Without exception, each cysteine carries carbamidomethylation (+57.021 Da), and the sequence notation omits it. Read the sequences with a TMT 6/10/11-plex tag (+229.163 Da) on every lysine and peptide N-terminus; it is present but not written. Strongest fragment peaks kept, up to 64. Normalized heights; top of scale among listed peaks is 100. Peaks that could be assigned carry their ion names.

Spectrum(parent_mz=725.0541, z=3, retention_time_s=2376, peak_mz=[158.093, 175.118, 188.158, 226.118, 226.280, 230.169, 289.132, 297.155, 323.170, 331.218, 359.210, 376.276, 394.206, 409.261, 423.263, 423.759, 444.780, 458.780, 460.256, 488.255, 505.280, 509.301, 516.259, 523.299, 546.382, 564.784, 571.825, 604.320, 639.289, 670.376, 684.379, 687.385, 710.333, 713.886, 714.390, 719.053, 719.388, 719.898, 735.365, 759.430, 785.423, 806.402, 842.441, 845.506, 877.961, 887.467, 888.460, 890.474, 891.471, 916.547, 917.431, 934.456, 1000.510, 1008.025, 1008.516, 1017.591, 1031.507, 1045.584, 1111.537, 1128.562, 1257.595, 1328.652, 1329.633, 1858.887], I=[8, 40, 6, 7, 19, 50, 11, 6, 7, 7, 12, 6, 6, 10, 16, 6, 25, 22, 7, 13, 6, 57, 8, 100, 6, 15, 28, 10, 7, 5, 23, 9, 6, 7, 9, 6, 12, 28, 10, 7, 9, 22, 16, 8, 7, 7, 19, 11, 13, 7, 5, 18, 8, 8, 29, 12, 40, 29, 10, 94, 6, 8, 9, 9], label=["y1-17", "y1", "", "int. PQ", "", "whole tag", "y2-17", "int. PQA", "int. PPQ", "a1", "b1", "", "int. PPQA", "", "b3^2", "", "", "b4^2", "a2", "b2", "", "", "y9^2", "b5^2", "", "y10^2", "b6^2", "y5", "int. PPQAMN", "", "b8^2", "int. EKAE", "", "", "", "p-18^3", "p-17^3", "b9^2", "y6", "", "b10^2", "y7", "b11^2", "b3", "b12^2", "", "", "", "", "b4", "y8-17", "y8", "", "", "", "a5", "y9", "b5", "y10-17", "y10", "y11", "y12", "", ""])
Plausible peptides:
1. EEKAEPPQAMNALMR: 99%
Mods: only the fixed ones
Calculated monoisotopic mass: 2172.1437 Da
Precursor mass error: -1.5 ppm
Share of listed intensity explained: 72%
Bond coverage: 13 of 14
Species: Homo sapiens
Observed mass: 2172.140 Da
Order taken from the database: L13-M14

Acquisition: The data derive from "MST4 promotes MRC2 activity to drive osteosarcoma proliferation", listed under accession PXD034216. Source species: Homo sapiens. The sample: strain: SaOS-2; material: osteosarcoma cells; tmt mix: MST4 overexpression and empty vector control, three replicates each. Proteins were proteolysed with trypsin. Fragment spectra were generated by HCD and measured on Orbitrap Fusion.